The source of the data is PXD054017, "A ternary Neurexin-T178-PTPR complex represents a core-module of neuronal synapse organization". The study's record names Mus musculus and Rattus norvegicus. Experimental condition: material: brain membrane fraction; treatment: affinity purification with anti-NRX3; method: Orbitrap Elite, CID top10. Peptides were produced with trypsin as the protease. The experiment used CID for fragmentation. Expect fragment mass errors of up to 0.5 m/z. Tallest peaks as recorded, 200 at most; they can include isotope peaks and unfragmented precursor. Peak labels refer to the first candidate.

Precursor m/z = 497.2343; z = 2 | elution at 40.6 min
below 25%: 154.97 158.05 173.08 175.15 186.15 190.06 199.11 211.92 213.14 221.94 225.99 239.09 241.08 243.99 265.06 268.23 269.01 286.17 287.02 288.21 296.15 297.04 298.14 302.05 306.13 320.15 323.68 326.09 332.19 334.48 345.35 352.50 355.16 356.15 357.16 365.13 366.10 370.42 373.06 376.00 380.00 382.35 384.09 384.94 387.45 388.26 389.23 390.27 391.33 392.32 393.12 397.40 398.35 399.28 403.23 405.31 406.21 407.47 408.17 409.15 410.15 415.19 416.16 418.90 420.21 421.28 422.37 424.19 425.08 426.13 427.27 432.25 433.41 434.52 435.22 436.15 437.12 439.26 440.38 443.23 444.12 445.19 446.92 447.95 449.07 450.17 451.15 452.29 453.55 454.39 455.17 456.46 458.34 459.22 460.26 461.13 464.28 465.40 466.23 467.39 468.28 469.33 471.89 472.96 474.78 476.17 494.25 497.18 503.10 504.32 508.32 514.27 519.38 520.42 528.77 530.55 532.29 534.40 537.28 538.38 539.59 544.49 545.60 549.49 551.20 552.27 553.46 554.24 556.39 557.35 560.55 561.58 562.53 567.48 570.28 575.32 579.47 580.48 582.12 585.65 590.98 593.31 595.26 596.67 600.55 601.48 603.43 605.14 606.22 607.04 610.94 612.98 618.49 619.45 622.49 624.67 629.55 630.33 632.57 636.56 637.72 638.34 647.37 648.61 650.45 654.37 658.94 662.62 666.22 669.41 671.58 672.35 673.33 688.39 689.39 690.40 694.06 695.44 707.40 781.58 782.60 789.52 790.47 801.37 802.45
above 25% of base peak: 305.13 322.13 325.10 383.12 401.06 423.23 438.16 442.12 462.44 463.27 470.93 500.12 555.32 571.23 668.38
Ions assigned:
158.05  b_1 or y_1-17
175.15  y_1
269.01  b_2-18
287.02  b_2
305.13  y_2-17
322.13  y_2
373.06  a_3
383.12  b_3-18
401.06  b_3
423.23  y_3
424.19  y_3 13C
476.17  y_4-18
494.25  y_4
500.12  b_4
571.23  b_5
575.32  y_5-18
593.31  y_5
672.35  b_6
673.33  b_6 13C
707.40  y_6
Shortlist:
1. [Formyl]-EENVATFR | probable
PTMs: formylation on the N-terminus; Error: -2.3 ppm; Explained intensity: 24%; Precursor neutral mass: 992.454 Da; Order taken from the database: E1-E2